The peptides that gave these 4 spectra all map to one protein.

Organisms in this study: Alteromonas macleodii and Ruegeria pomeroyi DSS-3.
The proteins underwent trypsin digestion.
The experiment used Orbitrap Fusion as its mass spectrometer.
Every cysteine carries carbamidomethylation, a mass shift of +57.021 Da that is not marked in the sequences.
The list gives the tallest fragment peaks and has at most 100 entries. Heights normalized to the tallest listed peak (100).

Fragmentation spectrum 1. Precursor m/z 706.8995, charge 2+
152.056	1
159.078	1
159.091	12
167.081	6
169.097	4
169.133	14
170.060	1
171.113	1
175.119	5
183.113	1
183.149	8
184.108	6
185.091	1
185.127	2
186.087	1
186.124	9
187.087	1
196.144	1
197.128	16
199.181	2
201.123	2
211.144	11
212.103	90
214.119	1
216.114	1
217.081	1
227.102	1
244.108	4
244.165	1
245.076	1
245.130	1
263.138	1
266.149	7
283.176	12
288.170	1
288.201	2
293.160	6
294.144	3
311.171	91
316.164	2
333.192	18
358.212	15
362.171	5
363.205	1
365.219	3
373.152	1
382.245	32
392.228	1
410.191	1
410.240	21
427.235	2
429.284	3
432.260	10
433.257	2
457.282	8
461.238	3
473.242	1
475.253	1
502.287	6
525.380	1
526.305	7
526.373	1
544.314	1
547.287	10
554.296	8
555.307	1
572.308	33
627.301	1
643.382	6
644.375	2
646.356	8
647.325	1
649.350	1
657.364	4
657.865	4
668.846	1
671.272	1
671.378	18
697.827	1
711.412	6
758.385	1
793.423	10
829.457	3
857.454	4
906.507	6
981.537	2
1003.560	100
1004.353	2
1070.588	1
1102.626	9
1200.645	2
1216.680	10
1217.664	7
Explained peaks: y2 = 333.192, y3 = 432.260, y4 = 547.287, y5 = 646.356, y6 = 793.423, y7 = 906.507, y8 = 1003.560, y8^2+ = 502.287, y9 = 1102.626, y10 = 1216.680, y11^2+ = 657.364, b2 = 197.128, b3 = 311.171, b4 = 410.240, b9 = 981.537, y2-17 = 316.164, b3-18 = 293.160, b3-17 = 294.144, b4-18 = 392.228, a2 = 169.133, a3 = 283.176, a4 = 382.245, PL-28 internal = 183.149, PN-28 internal = 184.108, NV-28 internal = 186.124, PL internal = 211.144, PN internal = 212.103, NV internal = 214.119, PLF internal = 358.212, FVD internal = 362.171, VPLF internal = 457.282, FVDV internal = 461.238, LFVD internal = 475.253, PLFVD internal = 572.308, PLFVDV internal = 671.378, W immonium = 159.091, y11^2+ isotope = 657.865
Rank 1: VPNVPLFVDVWK
Confidence: 0.99

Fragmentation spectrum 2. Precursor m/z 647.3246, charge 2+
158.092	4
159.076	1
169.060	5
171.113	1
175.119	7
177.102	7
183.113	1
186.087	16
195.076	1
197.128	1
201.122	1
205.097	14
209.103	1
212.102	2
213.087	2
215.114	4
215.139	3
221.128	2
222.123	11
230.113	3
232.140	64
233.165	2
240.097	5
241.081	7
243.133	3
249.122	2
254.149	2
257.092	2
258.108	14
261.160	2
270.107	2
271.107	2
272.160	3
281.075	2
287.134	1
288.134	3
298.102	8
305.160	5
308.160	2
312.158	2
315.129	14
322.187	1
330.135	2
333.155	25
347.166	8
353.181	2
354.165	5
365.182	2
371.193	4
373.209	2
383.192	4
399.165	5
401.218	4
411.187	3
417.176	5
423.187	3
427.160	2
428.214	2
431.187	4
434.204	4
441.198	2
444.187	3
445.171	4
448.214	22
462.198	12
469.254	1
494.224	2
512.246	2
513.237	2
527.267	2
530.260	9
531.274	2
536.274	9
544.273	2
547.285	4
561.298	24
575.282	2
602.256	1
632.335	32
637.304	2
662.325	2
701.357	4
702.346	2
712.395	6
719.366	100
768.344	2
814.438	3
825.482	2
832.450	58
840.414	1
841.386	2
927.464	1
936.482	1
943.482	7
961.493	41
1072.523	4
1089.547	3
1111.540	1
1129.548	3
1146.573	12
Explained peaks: y1 = 175.119, y2 = 232.140, y3 = 347.166, y4 = 448.214, y5 = 561.298, y6 = 632.335, y7 = 719.366, y8 = 832.450, y9 = 961.493, y10 = 1089.547, y11 = 1146.573, b2 = 205.097, b3 = 333.155, b4 = 462.198, b5 = 575.282, y1-17 = 158.092, y2-17 = 215.114, y4-17 = 431.187, y5-17 = 544.273, y6-17^2+ = 308.160, y7-18 = 701.357, y7-17 = 702.346, y8-18 = 814.438, y9-18 = 943.482, y10-17 = 1072.523, y10-18^2+ = 536.274, y11-17 = 1129.548, b4-18 = 444.187, b4-17 = 445.171, a2 = 177.102, a3 = 305.160, a4 = 434.204, a5 = 547.285, SA internal = 159.076, LS-18 internal = 183.113, GQ internal = 186.087, LT-18 internal = 197.128, LS internal = 201.122, LT internal = 215.139, QE-28 internal = 230.113, QE-18 internal = 240.097, EL internal = 243.133, LSA-18 internal = 254.149, QE internal = 258.108, LSA internal = 272.160, GQE internal = 315.129, QEL-18 internal = 353.181, QEL internal = 371.193, SALT internal = 373.209, GQEL internal = 428.214
Rank 1: FGQELSALTDGR
Confidence: 0.99

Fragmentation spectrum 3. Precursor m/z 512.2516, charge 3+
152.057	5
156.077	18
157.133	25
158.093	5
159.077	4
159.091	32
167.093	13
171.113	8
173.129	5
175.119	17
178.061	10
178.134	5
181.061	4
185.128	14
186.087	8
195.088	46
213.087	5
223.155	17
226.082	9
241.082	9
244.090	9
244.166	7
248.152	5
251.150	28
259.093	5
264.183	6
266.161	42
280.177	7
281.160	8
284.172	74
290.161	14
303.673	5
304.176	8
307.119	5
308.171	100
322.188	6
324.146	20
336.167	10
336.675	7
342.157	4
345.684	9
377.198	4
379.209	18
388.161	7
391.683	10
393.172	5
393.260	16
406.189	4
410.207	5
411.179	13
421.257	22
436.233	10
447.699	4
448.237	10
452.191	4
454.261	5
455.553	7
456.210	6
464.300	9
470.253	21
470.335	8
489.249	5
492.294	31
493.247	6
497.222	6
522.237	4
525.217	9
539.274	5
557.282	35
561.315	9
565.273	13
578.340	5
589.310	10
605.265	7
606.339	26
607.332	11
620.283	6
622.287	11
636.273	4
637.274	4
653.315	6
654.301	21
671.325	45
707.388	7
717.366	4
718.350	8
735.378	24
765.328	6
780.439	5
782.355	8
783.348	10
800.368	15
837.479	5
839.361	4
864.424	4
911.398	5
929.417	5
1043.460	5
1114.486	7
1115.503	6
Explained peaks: y2 = 284.172, y3 = 470.253, y4 = 557.282, y5 = 671.325, y5^2+ = 336.167, y6 = 800.368, y7 = 929.417, y8 = 1043.460, y8^2+ = 522.237, y9 = 1114.486, y11^3+ = 455.553, b2 = 171.113, b3 = 308.171, b4 = 421.257, b5 = 492.294, b6 = 606.339, b6^2+ = 303.673, b7 = 735.378, b8 = 864.424, y2-18 = 266.161, y4-18 = 539.274, y5-18 = 653.315, y5-17 = 654.301, y6-18 = 782.355, y6-17 = 783.348, y6-18^2+ = 391.683, y7-18 = 911.398, y7-18^2+ = 456.210, b3-18 = 290.161, b6-17 = 589.310, b7-18 = 717.366, b7-17 = 718.350, a3 = 280.177, a4 = 393.260, a5 = 464.300, a6 = 578.340, a7 = 707.388, LA-28 internal = 157.133, AN-28 internal = 158.093, GH-28 internal = 167.093, LA internal = 185.128, AN internal = 186.087, GH internal = 195.088, HL-28 internal = 223.155, EE-18 internal = 241.082, HL internal = 251.150, EE internal = 259.093, HLA internal = 322.188, WH internal = 324.146, GHLA internal = 379.209, NSW internal = 388.161, SWH internal = 411.179, HLAN internal = 436.233, NSWH internal = 525.217, W immonium = 159.091
Rank 1: LGHLANEENSWHK
Confidence: 0.99

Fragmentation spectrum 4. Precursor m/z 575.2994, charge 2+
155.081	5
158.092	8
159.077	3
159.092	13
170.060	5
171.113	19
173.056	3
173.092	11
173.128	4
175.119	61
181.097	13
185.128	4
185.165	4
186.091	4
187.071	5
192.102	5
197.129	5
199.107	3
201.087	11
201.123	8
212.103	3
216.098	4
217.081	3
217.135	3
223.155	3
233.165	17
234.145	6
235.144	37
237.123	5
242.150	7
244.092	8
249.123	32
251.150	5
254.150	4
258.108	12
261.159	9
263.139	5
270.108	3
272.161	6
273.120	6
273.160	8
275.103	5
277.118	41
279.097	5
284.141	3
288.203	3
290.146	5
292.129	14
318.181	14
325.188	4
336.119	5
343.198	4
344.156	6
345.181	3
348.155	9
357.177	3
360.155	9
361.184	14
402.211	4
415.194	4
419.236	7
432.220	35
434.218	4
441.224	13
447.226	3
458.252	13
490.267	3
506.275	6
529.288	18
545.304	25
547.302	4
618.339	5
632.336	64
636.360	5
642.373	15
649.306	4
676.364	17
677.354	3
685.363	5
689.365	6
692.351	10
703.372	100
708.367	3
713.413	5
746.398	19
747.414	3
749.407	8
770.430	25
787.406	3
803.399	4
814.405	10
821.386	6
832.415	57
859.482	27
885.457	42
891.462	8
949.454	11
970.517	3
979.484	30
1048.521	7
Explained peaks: y1 = 175.119, y2 = 290.146, y3 = 361.184, y4 = 432.220, y5 = 545.304, y6 = 632.336, y7 = 703.372, y8 = 832.415, y9 = 979.484, b2 = 171.113, b3 = 318.181, b4 = 447.226, y1-17 = 158.092, y2-17 = 273.120, y3-17 = 344.156, y4-17 = 415.194, y7-18 = 685.363, y8-18 = 814.405, AS internal = 159.077, EA-28 internal = 173.092, SL-28 internal = 173.128, LA internal = 185.128, AD internal = 187.071, EA internal = 201.087, SL internal = 201.123, LF-28 internal = 233.165, FE-28 internal = 249.123, ASL-18 internal = 254.150, AAD internal = 258.108, LF internal = 261.159, ASL internal = 272.161, FE internal = 277.118, ASLA internal = 343.198, FEA internal = 348.155
Rank 1: GLFEASLAADR
Confidence: 0.99

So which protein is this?
TRAP dicarboxylate transporter, DctP subunit, putative (SPO1721, Q5LSP4, Ruegeria pomeroyi).

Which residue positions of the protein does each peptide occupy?
LGHLANEENSWHK (48-60), FGQELSALTDGR (65-76), VPNVPLFVDVWK (187-198), GLFEASLAADR (286-296).

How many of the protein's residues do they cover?
That is 48 of 340 residues, so 14%.